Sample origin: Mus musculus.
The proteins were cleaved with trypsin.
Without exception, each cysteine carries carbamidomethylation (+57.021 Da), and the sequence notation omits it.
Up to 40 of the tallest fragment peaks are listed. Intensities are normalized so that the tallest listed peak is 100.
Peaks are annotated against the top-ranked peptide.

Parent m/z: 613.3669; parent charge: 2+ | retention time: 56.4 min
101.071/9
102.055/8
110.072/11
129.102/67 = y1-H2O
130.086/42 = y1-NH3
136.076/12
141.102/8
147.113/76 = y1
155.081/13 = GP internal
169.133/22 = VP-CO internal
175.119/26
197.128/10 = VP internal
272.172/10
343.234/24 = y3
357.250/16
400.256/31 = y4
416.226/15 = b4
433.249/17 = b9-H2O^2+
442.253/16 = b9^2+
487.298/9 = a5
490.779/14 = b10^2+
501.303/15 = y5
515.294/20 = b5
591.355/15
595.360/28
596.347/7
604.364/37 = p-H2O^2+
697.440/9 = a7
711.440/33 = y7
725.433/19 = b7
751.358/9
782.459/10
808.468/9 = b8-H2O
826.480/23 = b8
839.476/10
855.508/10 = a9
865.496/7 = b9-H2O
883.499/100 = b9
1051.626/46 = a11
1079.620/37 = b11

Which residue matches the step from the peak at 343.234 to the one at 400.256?
That is a gap of 57.022, so it matches glycine (G) (residue mass 57.021).

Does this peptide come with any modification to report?
No modification to report.

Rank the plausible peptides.
GTTRVPLTGPVK
Confidence in the match: 0.99
Also possible: -

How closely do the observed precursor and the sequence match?
With a calculated m/z of 613.3668, the error comes to +0.2 ppm.